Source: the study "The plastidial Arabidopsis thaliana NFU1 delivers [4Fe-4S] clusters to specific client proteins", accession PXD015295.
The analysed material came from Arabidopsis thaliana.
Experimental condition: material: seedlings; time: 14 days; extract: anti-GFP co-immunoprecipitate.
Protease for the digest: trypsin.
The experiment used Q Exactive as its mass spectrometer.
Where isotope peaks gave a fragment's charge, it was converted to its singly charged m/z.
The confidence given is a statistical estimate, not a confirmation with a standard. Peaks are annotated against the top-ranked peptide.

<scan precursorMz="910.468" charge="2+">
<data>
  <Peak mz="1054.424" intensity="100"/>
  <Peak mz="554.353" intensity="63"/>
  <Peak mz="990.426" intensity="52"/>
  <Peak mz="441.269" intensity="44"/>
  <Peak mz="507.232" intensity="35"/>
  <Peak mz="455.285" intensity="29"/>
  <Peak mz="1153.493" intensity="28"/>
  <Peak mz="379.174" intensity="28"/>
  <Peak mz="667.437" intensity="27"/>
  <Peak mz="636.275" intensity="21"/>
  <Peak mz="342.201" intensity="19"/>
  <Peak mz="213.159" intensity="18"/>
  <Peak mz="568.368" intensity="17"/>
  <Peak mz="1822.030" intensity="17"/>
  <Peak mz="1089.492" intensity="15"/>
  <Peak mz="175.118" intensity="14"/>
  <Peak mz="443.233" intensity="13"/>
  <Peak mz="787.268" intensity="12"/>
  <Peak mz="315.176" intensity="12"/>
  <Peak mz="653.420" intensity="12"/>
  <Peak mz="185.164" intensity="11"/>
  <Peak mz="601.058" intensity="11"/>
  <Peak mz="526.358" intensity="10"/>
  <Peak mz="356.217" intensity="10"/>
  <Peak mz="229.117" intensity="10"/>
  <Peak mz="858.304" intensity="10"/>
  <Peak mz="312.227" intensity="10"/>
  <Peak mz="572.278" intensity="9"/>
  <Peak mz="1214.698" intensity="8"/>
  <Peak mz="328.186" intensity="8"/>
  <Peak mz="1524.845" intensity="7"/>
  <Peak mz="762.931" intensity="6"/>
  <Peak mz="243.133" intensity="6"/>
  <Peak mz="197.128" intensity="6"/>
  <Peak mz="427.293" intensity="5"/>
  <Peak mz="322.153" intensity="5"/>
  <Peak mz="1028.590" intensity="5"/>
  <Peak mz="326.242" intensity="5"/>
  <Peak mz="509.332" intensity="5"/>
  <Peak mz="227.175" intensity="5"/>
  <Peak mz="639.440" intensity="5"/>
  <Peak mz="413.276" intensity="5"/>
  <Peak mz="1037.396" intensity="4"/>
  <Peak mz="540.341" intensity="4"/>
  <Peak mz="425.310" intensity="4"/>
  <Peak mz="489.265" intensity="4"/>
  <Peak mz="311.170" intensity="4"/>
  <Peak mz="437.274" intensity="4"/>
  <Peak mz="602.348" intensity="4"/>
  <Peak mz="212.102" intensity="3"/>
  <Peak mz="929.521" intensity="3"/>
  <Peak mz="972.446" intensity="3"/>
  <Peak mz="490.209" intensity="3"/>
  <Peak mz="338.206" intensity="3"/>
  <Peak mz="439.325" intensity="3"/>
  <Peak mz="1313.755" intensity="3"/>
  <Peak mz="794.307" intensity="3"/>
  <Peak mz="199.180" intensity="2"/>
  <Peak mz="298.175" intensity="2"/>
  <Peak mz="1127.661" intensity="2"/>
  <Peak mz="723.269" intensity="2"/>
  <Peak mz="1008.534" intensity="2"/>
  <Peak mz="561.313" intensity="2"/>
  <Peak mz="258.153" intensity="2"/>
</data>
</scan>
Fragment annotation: y1 = 175.118 | a2 = 185.164 | internal VP = 197.128 | internal LI-CO = 199.180 | b2 = 213.159 | internal LI = 227.175 | internal VE = 229.117 | internal EL = 243.133 | y2-CH4SO = 258.153 | b3 = 312.227 | y3-CH4SO = 315.176 | y2 = 322.153 | internal LIV = 326.242 | internal VVE = 328.186 | internal ELI-H2O = 338.206 | internal VEL = 342.201 | internal ELI = 356.217 | y3 = 379.174 | a4 = 413.276 | b4 = 441.269 | y4-CH4SO = 443.233 | internal VELI = 455.285 | y4-NH3 = 490.209 | y4 = 507.232 | a5 = 526.358 | b5 = 554.353 | y5-CH4SO = 572.278 | y5 = 636.275 | a6 = 639.440 | b6 = 667.437 | y6-CH4SO = 723.269 | y6 = 787.268 | y7-CH4SO = 794.307 | y7 = 858.304 | y9-CH4SO = 990.426 | y9-NH3 = 1037.396 | y9 = 1054.424 | y10-CH4SO = 1089.492 | y10 = 1153.493
Peptide call: IVVELIVPVAC(+47.98)EQGM(+15.99)R [90%]
PTMs: trioxidation on C11 and oxidation on M15
Calculated monoisotopic mass: 1818.9220 Da
Intensity explained: 82%
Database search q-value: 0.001